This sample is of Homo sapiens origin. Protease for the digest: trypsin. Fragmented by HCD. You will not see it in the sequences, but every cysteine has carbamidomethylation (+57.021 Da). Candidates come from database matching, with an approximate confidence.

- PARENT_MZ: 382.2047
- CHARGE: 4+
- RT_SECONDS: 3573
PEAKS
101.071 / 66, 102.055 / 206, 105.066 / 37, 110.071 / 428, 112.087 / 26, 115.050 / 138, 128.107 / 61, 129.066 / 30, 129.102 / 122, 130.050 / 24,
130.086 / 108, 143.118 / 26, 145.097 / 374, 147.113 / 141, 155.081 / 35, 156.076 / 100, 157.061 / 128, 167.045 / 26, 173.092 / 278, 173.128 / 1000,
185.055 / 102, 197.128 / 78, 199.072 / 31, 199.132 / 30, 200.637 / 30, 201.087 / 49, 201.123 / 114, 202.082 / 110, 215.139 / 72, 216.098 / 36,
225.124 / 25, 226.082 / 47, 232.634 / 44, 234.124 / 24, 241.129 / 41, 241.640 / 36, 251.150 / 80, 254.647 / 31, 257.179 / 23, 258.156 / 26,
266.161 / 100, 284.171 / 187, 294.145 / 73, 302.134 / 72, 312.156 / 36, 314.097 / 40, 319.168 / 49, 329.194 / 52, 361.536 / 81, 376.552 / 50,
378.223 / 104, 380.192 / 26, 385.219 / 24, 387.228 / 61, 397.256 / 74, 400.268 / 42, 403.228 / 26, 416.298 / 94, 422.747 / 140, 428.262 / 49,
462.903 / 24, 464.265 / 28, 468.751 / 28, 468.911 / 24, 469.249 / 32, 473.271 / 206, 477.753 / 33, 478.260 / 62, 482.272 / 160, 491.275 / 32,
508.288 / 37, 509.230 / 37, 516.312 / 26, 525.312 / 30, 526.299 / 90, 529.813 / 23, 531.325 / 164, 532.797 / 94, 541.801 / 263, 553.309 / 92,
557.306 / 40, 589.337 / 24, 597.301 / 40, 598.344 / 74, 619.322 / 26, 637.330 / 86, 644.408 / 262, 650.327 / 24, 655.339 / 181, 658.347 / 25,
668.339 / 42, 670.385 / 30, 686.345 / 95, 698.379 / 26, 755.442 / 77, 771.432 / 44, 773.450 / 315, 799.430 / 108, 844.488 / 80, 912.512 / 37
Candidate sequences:
- SNELTRAVEELHK, 99%
Formula: C64H108N20O23
Cleavages seen: 9 of 12
Ions assigned:
m/z 102.055: imm(E)
m/z 110.071: imm(H)
m/z 112.087: imm(R-NH3)
m/z 129.102: y1-H2O
m/z 130.086: y1-NH3
m/z 147.113: y1
m/z 185.055: b2-NH3
m/z 199.132: y3^2
m/z 202.082: b2
m/z 254.647: y4-H2O^2
m/z 266.161: y2-H2O
m/z 284.171: y2
m/z 314.097: b3-NH3
m/z 319.168: y5-H2O^2
m/z 329.194: int(TRA)
m/z 361.536: y9^3
m/z 380.192: int(ELH)
m/z 397.256: y3
m/z 428.262: int(TRAV)
m/z 482.272: y8-H2O^2
m/z 491.275: y8^2
m/z 508.288: y4-H2O
m/z 526.299: y4
m/z 532.797: y9-H2O^2
m/z 541.801: y9^2
m/z 589.337: y10-H2O^2
m/z 598.344: y10^2
m/z 637.330: y5-H2O
m/z 655.339: y5